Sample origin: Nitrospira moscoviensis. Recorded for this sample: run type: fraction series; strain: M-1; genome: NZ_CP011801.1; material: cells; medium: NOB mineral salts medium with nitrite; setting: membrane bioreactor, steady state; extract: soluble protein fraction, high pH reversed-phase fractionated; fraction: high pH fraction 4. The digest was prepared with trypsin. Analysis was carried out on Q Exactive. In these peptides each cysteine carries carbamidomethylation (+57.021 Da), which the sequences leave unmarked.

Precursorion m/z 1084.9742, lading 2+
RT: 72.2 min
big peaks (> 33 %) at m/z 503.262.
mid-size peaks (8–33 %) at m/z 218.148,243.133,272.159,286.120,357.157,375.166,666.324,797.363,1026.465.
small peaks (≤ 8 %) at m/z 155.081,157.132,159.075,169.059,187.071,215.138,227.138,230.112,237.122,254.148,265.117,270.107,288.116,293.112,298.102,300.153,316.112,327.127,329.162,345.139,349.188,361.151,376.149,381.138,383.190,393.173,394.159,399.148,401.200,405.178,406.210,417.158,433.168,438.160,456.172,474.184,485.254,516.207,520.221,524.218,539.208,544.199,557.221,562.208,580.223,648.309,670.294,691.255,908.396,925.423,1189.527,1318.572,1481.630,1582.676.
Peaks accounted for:
m/z 218.148: y2 +AK
m/z 349.188: y3 +M
m/z 406.210: y4 +G
m/z 503.262: y5 +P
m/z 666.324: y6 +Y
m/z 797.363: y7 +M
m/z 925.423: y8 +Q
m/z 1026.465: y9 +T
m/z 1189.527: y10 +Y
m/z 1318.572: y11 +E
m/z 1481.630: y12 +Y
m/z 1582.676: y13 +T
m/z 159.075: b2 +SA
m/z 272.159: b3 +I
m/z 401.200: b4 +E
m/z 908.396: y8-NH3
m/z 254.148: b3-H2O
m/z 383.190: b4-H2O
m/z 670.294: b7-H2O
m/z 155.081: PG internal
m/z 169.059: EG-H2O internal
m/z 187.071: EG internal
m/z 215.138: IE-CO internal
m/z 230.112: TQ internal
m/z 237.122: TY-CO internal
m/z 243.133: IE internal
m/z 265.117: TY internal
m/z 270.107: GET-H2O internal
m/z 286.120: PGM internal
m/z 288.116: GET internal
m/z 293.112: YE internal
m/z 298.102: EGE-H2O internal
m/z 300.153: IEG internal
m/z 316.112: EGE internal
m/z 357.157: PGMA internal
m/z 361.151: TQM internal
m/z 375.166: YTQ-H2O internal
m/z 376.149: ETY-H2O internal
m/z 393.173: YTQ internal
m/z 394.159: ETY internal
m/z 417.158: EGET internal
m/z 438.160: YEY-H2O internal
m/z 456.172: YEY internal
m/z 520.221: QMYP internal
m/z 557.221: TYEY internal
Suggested sequence: SAIEGETYEYTQMYPGMAK 0.99
Mods: none
Calculated monoisotopic mass: 2167.9442 Da
Intensity explained: 84%
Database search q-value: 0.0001
Protein match: Rubrerythrin (rbr, A0A0K2GJA4)
Residues whose order the peaks leave open: S1-A2, G5-E6, A18-K19